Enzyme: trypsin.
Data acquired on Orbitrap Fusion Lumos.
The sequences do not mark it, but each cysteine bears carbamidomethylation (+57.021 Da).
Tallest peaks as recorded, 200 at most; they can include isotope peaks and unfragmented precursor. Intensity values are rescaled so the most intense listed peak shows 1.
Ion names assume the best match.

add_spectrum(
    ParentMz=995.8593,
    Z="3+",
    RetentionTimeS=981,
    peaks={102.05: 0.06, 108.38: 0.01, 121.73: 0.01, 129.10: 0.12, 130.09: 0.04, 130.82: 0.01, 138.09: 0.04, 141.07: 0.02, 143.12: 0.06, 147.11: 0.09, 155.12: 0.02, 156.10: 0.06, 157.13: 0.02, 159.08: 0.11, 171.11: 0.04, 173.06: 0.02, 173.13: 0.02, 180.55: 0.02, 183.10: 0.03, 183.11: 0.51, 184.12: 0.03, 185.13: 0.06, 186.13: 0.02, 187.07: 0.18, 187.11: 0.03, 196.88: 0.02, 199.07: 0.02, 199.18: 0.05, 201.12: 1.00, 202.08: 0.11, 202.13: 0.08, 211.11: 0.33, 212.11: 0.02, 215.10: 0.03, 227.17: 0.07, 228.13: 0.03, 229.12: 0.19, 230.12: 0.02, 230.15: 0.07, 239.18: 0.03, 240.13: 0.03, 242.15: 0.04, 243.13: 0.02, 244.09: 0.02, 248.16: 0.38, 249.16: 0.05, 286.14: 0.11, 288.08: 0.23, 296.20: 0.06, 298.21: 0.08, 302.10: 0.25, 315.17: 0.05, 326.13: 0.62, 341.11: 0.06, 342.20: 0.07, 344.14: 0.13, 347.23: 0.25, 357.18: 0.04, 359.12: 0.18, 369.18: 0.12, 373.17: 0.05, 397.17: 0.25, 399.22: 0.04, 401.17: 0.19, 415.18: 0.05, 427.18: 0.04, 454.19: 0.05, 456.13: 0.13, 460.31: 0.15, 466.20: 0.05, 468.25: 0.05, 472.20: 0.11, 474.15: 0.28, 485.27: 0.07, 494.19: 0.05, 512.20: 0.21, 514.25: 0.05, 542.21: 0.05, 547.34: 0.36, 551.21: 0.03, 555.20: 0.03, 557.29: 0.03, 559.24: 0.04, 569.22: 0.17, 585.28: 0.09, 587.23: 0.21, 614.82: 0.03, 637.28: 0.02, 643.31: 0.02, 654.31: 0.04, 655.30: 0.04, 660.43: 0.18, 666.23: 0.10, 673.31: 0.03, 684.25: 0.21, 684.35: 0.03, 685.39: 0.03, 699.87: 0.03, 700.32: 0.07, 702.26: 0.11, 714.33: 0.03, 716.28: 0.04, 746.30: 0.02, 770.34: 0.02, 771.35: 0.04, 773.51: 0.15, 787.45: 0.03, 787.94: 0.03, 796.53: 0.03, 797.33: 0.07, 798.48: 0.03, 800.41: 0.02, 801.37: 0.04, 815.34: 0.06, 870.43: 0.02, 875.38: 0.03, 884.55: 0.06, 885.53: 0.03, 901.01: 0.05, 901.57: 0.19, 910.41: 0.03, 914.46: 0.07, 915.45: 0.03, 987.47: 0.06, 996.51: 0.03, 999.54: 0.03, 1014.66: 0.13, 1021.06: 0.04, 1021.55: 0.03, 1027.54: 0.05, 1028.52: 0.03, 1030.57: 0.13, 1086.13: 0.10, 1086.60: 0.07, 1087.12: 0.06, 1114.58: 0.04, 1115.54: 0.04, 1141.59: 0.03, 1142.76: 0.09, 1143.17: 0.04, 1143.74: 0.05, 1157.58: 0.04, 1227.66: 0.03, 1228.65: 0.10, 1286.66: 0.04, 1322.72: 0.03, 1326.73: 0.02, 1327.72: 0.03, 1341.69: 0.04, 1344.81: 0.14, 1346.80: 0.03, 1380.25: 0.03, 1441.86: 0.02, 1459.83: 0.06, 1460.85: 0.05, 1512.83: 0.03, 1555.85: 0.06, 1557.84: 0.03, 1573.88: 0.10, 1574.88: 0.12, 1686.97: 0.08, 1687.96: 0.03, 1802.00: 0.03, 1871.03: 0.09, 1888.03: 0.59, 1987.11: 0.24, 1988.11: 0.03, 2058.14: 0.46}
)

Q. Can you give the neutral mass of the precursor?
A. Subtract 1.00728 from the m/z and multiply the result by 3: 2984.556 Da.

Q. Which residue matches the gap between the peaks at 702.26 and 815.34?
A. Gap of 113.08 observed, consistent with residue mass 113.08 for leucine or isoleucine (L/I).

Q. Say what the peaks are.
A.
- 147.11: y1
- 248.16: y2
- 347.23: y3
- 460.31: y4
- 547.34: y5
- 660.43: y6
- 773.51: y7
- 901.57: y8
- 1014.66: y9
- 1142.76: y10
- 1344.81: y12
- 1459.83: y13
- 1573.88: y14
- 787.45: y14 2+
- 1686.97: y15
- 901.01: y16 2+
- 1888.03: y17
- 1987.11: y18
- 2058.14: y19
- 229.12: b2
- 344.14: b3
- 415.18: b4
- 587.23: b6
- 702.26: b7
- 815.34: b8
- 129.10: y1-H2O
- 130.09: y1-NH3
- 230.15: y2-H2O
- 884.55: y8-NH3
- 1021.06: y19-NH3 2+
- 211.11: b2-H2O
- 326.13: b3-H2O
- 397.17: b4-H2O
- 512.20: b5-H2O
- 569.22: b6-H2O
- 684.25: b7-H2O
- 797.33: b8-H2O
- 910.41: b9-H2O
- 102.05: a1
- 201.12: a2
- 559.24: a6
- 143.12: internal-AV-CO
- 157.13: internal-IA-CO
- 159.08: internal-DA-CO
- 171.11: internal-AV
- 173.06: internal-DG
- 185.13: internal-IA
- 187.07: internal-DA
- 187.11: internal-VS
- 199.18: internal-LI-CO
- 202.08: internal-SN
- 215.10: internal-VD
- 227.17: internal-LI
- 228.13: internal-NL
- 242.15: internal-LQ
- 244.09: internal-ADG
- 286.14: internal-VDA
- 288.08: internal-DGD
- 298.21: internal-LIA
- 302.10: internal-DAD
- 315.17: internal-SNL
- 342.20: internal-DLI
- 359.12: internal-DADG
- 399.22: internal-GDLI
- 401.17: internal-VDAD
- 485.27: internal-DKLQ
- 186.13: internal-IA isotope
- 202.13: a2 isotope
- 212.11: b2-H2O isotope
- 230.12: b2 isotope
- 249.16: y2 isotope
- 1574.88: y14 isotope
- 1988.11: y18 isotope

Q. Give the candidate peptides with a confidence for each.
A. EVDADGDLIAVSNLNDSDKLQLLSLVTK
Confidence: 99%

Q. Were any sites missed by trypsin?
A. The sequence shows 1: after K19.

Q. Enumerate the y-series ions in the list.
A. y1, y2, y3, y4, y5, y6, y7, y8, y9, y10, y12, y13, y14, y15, y16, y17, y18 and y19.

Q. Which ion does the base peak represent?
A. At m/z 201.12: a2, corresponding to the first 2 residues (EV), charge 1+, minus CO.